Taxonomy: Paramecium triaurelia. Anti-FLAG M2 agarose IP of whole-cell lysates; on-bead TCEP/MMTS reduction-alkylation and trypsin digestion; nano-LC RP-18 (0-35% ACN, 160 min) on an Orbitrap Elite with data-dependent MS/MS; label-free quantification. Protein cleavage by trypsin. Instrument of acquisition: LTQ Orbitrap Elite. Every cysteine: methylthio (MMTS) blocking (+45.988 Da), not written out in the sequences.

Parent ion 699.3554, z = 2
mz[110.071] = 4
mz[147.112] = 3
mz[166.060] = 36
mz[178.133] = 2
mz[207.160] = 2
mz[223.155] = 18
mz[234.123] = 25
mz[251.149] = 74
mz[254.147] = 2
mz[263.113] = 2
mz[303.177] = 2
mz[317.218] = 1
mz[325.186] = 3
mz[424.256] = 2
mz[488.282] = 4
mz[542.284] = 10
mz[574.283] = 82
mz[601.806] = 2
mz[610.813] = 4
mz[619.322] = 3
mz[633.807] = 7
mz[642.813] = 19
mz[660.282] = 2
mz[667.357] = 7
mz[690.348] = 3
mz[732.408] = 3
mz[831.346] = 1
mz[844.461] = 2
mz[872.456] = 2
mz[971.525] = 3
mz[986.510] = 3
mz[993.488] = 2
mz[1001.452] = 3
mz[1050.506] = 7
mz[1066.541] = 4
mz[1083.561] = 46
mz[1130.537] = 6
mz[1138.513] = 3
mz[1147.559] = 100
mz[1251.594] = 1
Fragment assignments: y1 147.112, y3 317.218, y5 488.282, y6 619.322, y7 732.408, y9 993.488, y10 1050.506, y11 1147.559, y11(2+) 574.283, y12(2+) 642.813, b2 251.149, b11 1138.513, b12 1251.594, y10-CH4SO 986.510, y11-CH4SO 1083.561, y11-NH3 1130.537, y11-CH4SO(2+) 542.284, y12-CH4SO(2+) 610.813, a2 223.155, p-CH4SO(2+) 667.357, p-H2O(2+) 690.348, int(PGNM[Oxidation]LM) 660.282, immonium H 110.071
ID: IHPGNM[Oxidation]LMGNGLK
Confidence: very strong
Formula: C59H100N18O17S2 | Calculated mass: 1396.6955 Da | Share of listed intensity explained: 81% | Cleavages seen: 10 of 12 | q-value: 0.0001 | Stretches of unproven order: N5-M6, G9-N10